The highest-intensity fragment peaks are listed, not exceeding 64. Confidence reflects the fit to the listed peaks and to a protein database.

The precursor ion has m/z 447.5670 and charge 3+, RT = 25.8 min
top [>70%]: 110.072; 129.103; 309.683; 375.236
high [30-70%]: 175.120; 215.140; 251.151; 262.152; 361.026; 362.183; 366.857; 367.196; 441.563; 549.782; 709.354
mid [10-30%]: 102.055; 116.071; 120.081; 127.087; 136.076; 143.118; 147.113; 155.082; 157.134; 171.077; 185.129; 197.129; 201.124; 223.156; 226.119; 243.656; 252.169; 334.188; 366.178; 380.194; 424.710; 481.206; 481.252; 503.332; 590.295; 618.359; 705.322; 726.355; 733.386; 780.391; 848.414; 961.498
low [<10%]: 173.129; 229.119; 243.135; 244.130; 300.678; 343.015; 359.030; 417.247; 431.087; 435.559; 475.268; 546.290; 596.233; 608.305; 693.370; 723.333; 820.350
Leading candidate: ELHLDN(+0.98)N(+0.98)KLSR (prob. 99%)
Calculated mass: 1339.6732 Da
Mass error: +4.5 ppm
Share of listed intensity explained: 68%
Cleavages seen: 9 of 10
Order not fixed by the main ion series: E1-L2
Peak labels:
mz,ion
102.055,a_1
110.072,imm. H
173.129,LS-CO internal
175.120,y_1
201.124,LS internal
215.140,a_2
223.156,LH-CO internal
229.119,LD internal
243.135,b_2
243.656,y_4-NH3 2+
244.130,N(+0.98)K internal
251.151,LH internal
252.169,y_4 2+
262.152,y_2
300.678,y_5-H2O 2+
309.683,y_5 2+
362.183,b_3-H2O
366.178,HLD internal
366.857,y_9 3+
367.196,y_6 2+
375.236,y_3
380.194,b_3
424.710,y_7 2+
441.563,precursor-H2O 3+
475.268,b_4-H2O
481.206,HLDN(+0.98) internal
481.252,y_8 2+
503.332,y_4
549.782,y_9 2+
590.295,b_5-H2O
608.305,b_5
618.359,y_5
705.322,b_6-H2O
723.333,b_6
733.386,y_6
820.350,b_7-H2O
848.414,y_7
961.498,y_8

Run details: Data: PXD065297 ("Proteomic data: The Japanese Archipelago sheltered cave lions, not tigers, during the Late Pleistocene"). Sample conditions: organism: Panthera tigris; material: bone; setting: modern museum specimen; extract: ammonium bicarbonate extraction, trypsin digestion. Peptides were produced with trypsin as the protease. Fragmentation was carried out by HCD, with Orbitrap Exploris 480 as the instrument.